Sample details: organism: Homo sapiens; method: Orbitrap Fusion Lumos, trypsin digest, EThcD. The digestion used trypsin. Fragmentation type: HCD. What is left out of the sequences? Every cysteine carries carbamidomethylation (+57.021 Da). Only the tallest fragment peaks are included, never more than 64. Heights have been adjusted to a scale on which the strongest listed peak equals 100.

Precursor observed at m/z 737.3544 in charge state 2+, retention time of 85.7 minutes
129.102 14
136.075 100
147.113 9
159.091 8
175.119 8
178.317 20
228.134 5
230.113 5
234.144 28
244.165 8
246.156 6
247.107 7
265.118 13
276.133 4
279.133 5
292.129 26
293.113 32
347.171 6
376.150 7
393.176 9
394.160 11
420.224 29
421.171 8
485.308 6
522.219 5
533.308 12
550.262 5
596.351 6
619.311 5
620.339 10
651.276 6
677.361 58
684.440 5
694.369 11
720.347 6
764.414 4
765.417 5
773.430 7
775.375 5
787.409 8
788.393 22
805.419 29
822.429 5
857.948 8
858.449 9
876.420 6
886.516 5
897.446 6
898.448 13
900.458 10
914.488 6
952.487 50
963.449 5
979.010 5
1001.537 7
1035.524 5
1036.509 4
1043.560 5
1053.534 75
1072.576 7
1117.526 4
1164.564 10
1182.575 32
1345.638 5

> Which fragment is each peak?
129.10 → y(1)-H2O
136.08 → imm(Y)
147.11 → y(1)
159.09 → imm(W)
234.14 → y(2)
265.12 → int YE-CO
276.13 → int FQ
292.13 → b(3)
293.11 → int YE
376.15 → int YET-H2O
393.18 → a(4)
394.16 → int YET
420.22 → y(3)
421.17 → b(4)
522.22 → b(5)
533.31 → y(4)
620.34 → y(5)
651.28 → b(6)-H2O
677.36 → y(6)
787.41 → y(7)-H2O
788.39 → y(7)-NH3
805.42 → y(7)
952.49 → y(8)
1035.52 → y(9)-H2O
1036.51 → y(9)-NH3
1053.53 → y(9)
1164.56 → y(10)-H2O
1182.58 → y(10)
1345.64 → y(11)

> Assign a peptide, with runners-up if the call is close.
GAYETFQGSLWSK
Confidence in the match: very high

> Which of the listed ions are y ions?
y1, y2, y3, y4, y5, y6, y7, y8, y9, y10 and y11.

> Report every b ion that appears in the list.
b3, b4 and b5.

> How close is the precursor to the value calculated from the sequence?
Calculation gives m/z 737.3541, hence an error of +0.4 ppm.

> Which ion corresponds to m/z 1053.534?
The signal at m/z 1053.534 is annotated y(9): the last 9 residues (TFQGSLWSK), charge 1+.